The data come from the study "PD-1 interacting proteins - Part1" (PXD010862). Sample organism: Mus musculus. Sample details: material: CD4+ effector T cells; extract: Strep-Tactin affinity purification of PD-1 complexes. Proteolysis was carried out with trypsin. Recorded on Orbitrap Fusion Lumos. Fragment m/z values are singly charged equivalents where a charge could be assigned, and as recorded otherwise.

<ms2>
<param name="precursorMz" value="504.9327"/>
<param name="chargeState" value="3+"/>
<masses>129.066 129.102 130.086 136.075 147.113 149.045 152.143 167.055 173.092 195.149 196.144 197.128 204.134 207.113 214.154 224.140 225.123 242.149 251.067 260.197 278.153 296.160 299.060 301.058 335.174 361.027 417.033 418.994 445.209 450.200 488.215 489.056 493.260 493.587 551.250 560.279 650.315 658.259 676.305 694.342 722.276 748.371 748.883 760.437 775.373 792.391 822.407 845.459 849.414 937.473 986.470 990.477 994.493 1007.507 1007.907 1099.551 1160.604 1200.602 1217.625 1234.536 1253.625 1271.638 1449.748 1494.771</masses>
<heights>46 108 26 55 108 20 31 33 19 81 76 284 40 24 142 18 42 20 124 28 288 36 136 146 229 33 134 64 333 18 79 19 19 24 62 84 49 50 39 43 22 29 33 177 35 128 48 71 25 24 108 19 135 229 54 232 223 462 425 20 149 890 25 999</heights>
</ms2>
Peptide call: QIATLHAQVTDM(+57.02)K
Posterior probability: 55%
Not ruled out: QIATLHAQVTD(+57.02)MK - 15%
The peaks do not settle the modification site.
Peaks accounted for under the best match: {"y1+": 147.113, "y2+": 335.174, "y3+": 450.200, "y4+": 551.250, "y5+": 650.315, "y7+": 849.414, "y8+": 986.470, "y9+": 1099.551, "y10+": 1200.602, "y11+": 1271.638, "b2+": 242.149, "y1-H2O+": 129.102, "y1-NH3+": 130.086, "y11-H2O+": 1253.625, "b2-H2O+": 224.140, "b2-NH3+": 225.123, "b3-NH3+": 296.160, "b8-H2O+": 845.459, "b11-H2O+": 1160.604, "a2+": 214.154}